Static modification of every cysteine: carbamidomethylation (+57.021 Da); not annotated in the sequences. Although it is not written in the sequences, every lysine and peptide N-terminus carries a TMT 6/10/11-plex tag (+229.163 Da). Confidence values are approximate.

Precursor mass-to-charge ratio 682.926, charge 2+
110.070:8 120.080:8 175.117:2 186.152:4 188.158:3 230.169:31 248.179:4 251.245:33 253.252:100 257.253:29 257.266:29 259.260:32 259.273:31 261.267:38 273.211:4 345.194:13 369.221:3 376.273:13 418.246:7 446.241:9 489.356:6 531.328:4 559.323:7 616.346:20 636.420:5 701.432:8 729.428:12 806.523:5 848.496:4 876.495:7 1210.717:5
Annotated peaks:
  120.08 imm(F)
  230.17 intact tag
  345.19 b1
  376.27 y1
  418.25 a2
  446.24 b2
  489.36 y2
  531.33 a3
  559.32 b3
  616.35 b4
  636.42 y3
  701.43 a5
  729.43 b5
  806.52 y5
  848.50 a6
  876.50 b6
Top candidate: DTLGLFLK (almost certain)
Chemical formula: C59[13C]8H111N11[15N]2O16; Monoisotopic mass: 1363.8481 Da; Cleavages seen: 7 of 7; From protein: U5 small nuclear ribonucleoprotein 200 kDa helicase (MGAL_10B073814, A0A8B6CVL6); Residues: 747-754; Taxon: Mytilus galloprovincialis; Neutral mass: 1363.837 Da

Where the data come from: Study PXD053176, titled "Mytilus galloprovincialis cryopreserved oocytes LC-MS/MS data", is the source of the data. The origin of the sample is Mytilus galloprovincialis. Conditions of this sample: material: oocytes; multiplexed conditions: seawater control, DMSO 1.5 M, ethylene glycol 1.5 M, each cryoprotectant with flash freezing or monitored slow freezing; fraction: 7. Digestion enzyme: trypsin. Note that the instrument was LTQ Orbitrap Elite.